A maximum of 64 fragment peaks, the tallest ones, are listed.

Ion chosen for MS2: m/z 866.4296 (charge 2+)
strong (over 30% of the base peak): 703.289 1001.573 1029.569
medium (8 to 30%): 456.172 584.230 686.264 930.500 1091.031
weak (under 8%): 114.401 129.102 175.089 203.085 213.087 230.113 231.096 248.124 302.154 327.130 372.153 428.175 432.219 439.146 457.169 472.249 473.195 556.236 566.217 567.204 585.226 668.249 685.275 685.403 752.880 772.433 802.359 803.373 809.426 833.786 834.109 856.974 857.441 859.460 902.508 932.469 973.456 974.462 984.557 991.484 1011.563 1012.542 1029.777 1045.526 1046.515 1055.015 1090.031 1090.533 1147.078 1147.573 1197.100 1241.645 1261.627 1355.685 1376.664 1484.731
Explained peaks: 248.124 -> y2 +QT | 703.289 -> y6 | 802.359 -> y7 +V | 685.403 -> b6 | 772.433 -> b7 +S | 859.460 -> b8 +S | 930.500 -> b9 +A | 1029.569 -> b10 +V | 1241.645 -> b12 +PD | 1355.685 -> b13 +N | 1484.731 -> b14 +E | 230.113 -> y2-H2O | 231.096 -> y2-NH3 | 473.195 -> y4-H2O | 685.275 -> y6-H2O | 686.264 -> y6-NH3 | 1011.563 -> b10-H2O | 1012.542 -> b10-NH3 | 902.508 -> a9 | 1001.573 -> a10 | 213.087 -> int(PD) | 327.130 -> int(PDN) | 372.153 -> int(NEQ) | 456.172 -> int(PDNE) | 584.230 -> int(PDNEQ)
Candidate peptides:
* QRTLSVSSAVPDNEQT: 99%
Modified residues: none; Explained intensity: 71%; Bonds covered: 8 of 15; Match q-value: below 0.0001; Source protein: DUF5069 domain-containing protein (Amuc_0504, B2UNX2); Position in protein: 172-187; Species: Akkermansia muciniphila; Order taken from the database: Q1-V6, P11-D12, Q15-T16

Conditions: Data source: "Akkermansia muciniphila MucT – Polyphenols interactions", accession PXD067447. Species sampled: Akkermansia muciniphila ATCC BAA-835. Sample details: strain: MucT (ATCC BAA-835); material: cells; medium: basal medium; treatment: vehicle control; time: 12 h. Enzyme used for proteolysis: trypsin. Mass spectrometer Orbitrap Exploris 480, fragmentation HCD.